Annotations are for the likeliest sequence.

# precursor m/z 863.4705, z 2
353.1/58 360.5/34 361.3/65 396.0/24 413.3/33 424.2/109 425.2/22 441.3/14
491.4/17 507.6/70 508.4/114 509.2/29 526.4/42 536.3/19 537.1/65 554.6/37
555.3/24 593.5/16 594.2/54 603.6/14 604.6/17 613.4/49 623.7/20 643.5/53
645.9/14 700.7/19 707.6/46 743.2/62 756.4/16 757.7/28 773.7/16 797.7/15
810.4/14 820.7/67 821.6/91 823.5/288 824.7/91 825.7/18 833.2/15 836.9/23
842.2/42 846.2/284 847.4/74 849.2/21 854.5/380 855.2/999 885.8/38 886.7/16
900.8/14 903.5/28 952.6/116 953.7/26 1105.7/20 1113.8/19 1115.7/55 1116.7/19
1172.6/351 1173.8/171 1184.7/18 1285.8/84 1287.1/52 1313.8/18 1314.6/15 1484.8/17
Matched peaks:
| m/z | ion |
|---|---|
| 613.4 | y5 |
| 823.5 | y7 +PL |
| 952.6 | y8 +E |
| 1115.7 | y9 +Y |
| 1172.6 | y10 +G |
| 1285.8 | y11 +I |
| 643.5 | y11++ |
| 707.6 | y13++ +GA |
| 743.2 | y14++ +A |
| 903.5 | b9 |
| 1313.8 | b13 |
| 508.4 | y4-H2O |
| 424.2 | b5-NH3 |
| 756.4 | b8-H2O |
| 854.5 | precursor-H2O++ |
| 425.2 | b5-NH3 isotope |
| 824.7 | y7 isotope |
| 953.7 | y8 isotope |
| 1116.7 | y9 isotope |
Shortlist:
1) QLAGAIGYEPLSLTHR (very strong)
Modified residues: none; Molecular formula: C77H124N22O23; Error: +3.2 ppm; Backbone bonds with an ion: 9 of 15; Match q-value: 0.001; Protein: Exosome complex exonuclease DIS3 (DIS3, Q08162); Position in protein: 857-872; Species: Saccharomyces cerevisiae

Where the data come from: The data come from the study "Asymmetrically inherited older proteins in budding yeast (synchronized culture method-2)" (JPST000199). Organism of origin: Saccharomyces cerevisiae. The sample: run type: fraction series; material: daughter cells; time: one synchronized cell cycle from virgin G1 cells; fraction: 15. Protease: trypsin. Instrument for these spectra: LTQ Orbitrap. Fragments were measured at unit resolution, so match them within 0.5 m/z.